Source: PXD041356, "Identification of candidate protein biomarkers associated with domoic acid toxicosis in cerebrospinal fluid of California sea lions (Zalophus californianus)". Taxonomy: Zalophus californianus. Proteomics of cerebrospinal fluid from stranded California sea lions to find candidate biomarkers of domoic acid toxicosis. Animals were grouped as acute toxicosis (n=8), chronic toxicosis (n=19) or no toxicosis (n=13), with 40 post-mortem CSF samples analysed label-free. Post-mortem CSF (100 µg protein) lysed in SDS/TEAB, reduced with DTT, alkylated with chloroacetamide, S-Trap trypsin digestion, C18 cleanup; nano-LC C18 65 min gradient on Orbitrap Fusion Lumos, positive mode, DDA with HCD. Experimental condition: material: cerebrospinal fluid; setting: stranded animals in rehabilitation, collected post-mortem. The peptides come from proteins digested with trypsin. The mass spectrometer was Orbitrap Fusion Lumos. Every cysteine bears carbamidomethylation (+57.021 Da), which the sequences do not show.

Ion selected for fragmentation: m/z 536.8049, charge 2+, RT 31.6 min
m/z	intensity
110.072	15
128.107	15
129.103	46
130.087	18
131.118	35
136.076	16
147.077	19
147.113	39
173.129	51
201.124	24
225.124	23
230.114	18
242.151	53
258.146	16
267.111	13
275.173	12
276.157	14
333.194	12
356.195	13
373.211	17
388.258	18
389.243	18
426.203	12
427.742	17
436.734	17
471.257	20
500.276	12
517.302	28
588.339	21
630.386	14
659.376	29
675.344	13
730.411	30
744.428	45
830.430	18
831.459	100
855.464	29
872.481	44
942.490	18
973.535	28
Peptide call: IQTAAAELQK
How sure: almost certain, 99%
PTMs: none
Explained intensity: 50%
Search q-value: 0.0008
From protein: Early endosome antigen 1 (EEA1, A0A6P9FM45)
Observed mass: 1071.595 Da
Order not fixed by the main ion series: I1-Q2
Identified fragments:
831.459	y8
242.151	b2
129.103	y1-H2O
147.113	y1
730.411	y7
659.376	y6
517.302	y4
225.124	b2-NH3
588.339	y5
471.257	y9-H2O++
130.087	y1-NH3
388.258	y3
230.114	QT internal
942.490	y9-NH3
258.146	y2-NH3
500.276	y4-NH3
275.173	y2